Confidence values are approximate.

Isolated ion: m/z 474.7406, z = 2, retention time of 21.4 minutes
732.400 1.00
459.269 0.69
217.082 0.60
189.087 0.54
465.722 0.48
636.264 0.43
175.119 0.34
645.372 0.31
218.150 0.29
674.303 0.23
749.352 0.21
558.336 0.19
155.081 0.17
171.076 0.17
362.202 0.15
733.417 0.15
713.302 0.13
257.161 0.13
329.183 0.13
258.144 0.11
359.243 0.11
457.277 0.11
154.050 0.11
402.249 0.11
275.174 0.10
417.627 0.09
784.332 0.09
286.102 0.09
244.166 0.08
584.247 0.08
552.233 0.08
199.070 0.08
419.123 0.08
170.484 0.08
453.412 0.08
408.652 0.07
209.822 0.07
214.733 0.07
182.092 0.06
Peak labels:
y1 175.119
y4 402.249
y5 459.269
y6 558.336
y7 645.372
y8 732.400
b2 217.082
y2-NH3 257.161
b2-H2O 199.070
b3-H2O 286.102
a2 189.087
Ranked matches:
#1 SESSVGAGVR	99%
Formula: C37H65N13O16
Theoretical neutral mass: 947.4672 Da
Intensity explained: 50%
Bond coverage: 6 of 9
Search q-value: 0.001
Termini: one end was not made by the enzyme
Order not fixed by the main ion series: S1-E2, A7-V9

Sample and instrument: Source species: Aquifex aeolicus. Sample details: strain: VF5; material: cells; medium: SME mineral medium with thiosulfate under H2/CO2; time: late exponential phase; extract: total protein extract (5% SDS), S-Trap digestion. The protease here was trypsin. Which instrument and fragmentation? Q Exactive and HCD.